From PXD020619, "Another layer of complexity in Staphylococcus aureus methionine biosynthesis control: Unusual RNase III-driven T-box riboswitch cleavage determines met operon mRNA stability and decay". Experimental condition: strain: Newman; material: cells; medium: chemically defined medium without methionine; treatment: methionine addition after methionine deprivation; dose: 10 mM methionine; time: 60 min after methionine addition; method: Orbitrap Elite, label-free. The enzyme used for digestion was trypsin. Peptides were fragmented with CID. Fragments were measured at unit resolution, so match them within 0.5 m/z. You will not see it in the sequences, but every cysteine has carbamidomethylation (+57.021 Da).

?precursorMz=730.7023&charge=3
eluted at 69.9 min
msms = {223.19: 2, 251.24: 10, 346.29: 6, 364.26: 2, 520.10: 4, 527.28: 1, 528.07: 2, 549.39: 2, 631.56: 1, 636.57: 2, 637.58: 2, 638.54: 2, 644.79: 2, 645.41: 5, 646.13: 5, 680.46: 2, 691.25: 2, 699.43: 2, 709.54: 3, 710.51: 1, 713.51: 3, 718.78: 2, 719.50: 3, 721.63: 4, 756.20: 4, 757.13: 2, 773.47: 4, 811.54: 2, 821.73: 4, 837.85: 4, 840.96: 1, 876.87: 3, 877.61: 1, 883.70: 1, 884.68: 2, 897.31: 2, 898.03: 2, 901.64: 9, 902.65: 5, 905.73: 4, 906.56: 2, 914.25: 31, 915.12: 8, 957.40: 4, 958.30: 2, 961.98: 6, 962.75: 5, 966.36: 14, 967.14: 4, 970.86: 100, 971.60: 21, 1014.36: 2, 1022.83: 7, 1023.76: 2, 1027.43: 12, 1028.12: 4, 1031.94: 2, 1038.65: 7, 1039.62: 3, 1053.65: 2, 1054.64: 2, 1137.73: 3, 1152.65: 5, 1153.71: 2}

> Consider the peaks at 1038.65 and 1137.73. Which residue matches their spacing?
Observed difference: 99.08. Matching residue: valine (V). Residue mass: 99.07.

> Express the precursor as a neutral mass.
First m/z − 1.00728, then × 3: 2189.085 Da.

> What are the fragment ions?
mz,ion
1038.65,y8
1137.73,y9
756.20,y12++
914.25,y15++
970.86,y16++
1027.43,y17++
251.24,b2
680.46,b6
1152.65,b10
709.54,b12++
966.36,b16++
346.29,b3-H2O
901.64,y7 or b15++
1039.62,y8 M+1
1153.71,b10 M+1

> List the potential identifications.
HLLGQMMNQVHQQQQELK (99%)

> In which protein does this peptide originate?
Uncharacterized protein SAV0385 (SAV0385, P60854), residues 115 to 132.

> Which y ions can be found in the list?
y8, y9, y12, y15, y16 and y17.